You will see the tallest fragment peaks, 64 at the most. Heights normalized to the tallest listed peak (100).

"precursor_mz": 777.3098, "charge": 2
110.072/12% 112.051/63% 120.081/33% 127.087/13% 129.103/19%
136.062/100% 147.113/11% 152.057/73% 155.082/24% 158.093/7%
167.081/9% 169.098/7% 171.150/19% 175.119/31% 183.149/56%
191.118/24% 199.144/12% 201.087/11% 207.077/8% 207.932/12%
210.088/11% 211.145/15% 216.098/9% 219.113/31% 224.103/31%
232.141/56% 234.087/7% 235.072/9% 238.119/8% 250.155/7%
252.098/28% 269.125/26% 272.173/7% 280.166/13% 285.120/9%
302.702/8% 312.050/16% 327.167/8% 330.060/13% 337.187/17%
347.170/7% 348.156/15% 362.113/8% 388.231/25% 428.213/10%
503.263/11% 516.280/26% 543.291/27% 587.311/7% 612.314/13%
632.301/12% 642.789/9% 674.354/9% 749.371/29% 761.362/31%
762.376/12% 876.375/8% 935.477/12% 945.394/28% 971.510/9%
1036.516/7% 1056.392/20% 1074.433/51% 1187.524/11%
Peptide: NGPIES[Phospho]DEEDNVR - confident, 99%
Mods: phosphorylation on S6
Cleavages seen: 6 of 12
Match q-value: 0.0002
From protein: Integral membrane protein (NCU09374, Q7SCN7)
Location: 1219-1231
Organism: Neurospora crassa
Precursor neutral mass: 1552.605 Da
Order not fixed by the main ion series: N1-P3, I4-S6, D7-E8, N11-V12
Labelled peaks: [(158.093, "y_1-NH3"), (175.119, "y_1"), (252.098, "b_3-NH3"), (269.125, "b_3"), (388.231, "y_3"), (503.263, "y_4"), (632.301, "y_5"), (642.789, "y_11-H3PO4²⁺"), (876.375, "y_7"), (945.394, "y_8-H3PO4"), (1074.433, "y_9-H3PO4"), (1187.524, "y_10-H3PO4")]

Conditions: Sampled organism(s): Neurospora crassa. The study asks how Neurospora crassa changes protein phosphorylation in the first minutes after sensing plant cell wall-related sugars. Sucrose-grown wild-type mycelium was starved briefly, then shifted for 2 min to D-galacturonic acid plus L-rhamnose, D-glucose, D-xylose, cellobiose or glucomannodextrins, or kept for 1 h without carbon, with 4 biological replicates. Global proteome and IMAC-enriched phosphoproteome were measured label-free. Experimental condition: strain: FGSC 2489; genotype: wild type; medium: Vogel's salts, pre-grown on 2% sucrose; treatment: D-glucose; dose: 2 mM; time: 2 minute; extract: IMAC phosphopeptide enrichment. Proteins were subjected to digestion with trypsin. Note that the instrument was Q Exactive.